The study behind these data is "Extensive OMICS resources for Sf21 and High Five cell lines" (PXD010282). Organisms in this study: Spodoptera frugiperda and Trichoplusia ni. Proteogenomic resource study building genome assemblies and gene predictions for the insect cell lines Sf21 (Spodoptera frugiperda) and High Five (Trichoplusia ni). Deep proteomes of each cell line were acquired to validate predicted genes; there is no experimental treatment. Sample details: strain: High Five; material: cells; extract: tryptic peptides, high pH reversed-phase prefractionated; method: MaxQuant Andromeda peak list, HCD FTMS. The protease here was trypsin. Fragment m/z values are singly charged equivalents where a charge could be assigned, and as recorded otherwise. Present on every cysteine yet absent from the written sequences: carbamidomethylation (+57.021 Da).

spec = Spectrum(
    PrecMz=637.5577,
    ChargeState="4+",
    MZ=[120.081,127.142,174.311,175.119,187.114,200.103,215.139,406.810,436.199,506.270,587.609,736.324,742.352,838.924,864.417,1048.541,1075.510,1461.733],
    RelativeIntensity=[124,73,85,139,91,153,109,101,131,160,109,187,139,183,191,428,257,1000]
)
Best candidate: TRGPTNDESQGQEVALKDDSPFR
ID confidence: strong
Chemical formula: C105H167N33O41
Monoisotopic mass: 2546.1997 Da
Matched intensity: 73%
Backbone bonds with an ion: 8 of 22
Taxon: Trichoplusia ni
Observed mass: 2546.202 Da
Fragment annotation: 120.081 immonium F, 175.119 y1, 436.199 b8++, 506.270 y4, 736.324 y6, 742.352 b7, 838.924 y15++, 864.417 y7, 1048.541 y9, 1461.733 y13